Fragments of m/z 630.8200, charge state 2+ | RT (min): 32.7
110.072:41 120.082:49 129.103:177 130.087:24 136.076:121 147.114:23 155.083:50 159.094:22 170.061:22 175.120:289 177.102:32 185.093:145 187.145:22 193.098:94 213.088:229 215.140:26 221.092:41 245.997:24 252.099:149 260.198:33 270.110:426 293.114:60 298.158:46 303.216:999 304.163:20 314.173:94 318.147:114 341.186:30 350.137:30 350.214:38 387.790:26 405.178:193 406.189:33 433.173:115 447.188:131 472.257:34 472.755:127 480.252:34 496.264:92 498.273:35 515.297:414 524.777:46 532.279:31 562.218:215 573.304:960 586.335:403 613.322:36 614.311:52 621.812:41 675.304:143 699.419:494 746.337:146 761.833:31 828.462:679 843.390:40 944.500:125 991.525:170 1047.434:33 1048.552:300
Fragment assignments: y1 +R 175.12, y2 +K 303.22, y4 +PD 515.30, y5 +A 586.34, y6 +L 699.42, y6^2 350.21, y7 +E 828.46, y8 +Y 991.53, y8^2 496.26, y9 +G 1048.55, y9^2 524.78, y10^2 +P 573.30, b2 +DP 213.09, b3 +G 270.11, b4 +Y 433.17, b5 +E 562.22, b6 +L 675.30, b7 +A 746.34, b8 +P 843.39, y4-17 498.27, b3-18 252.10, a2 185.09, a4 405.18, precursor-18^2 621.81, int(PG) 155.08, int(GY-28) 193.10, int(GY) 221.09, int(YE) 293.11, int(ELA) 314.17, int(PGY) 318.15, int(PDK) 341.19, int(GYE) 350.14, int(PGYE) 447.19, immonium Y 136.08
Top candidate: DPGYELAPDKR
Confidence: near certain
Also possible: nothing close
Chemical formula: C55H85N15O19
Calculated mass: 1259.6146 Da
Backbone bonds with an ion: 10 of 10
Measured neutral mass: 1259.625 Da

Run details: Sample from Homo sapiens. Fragmented using HCD.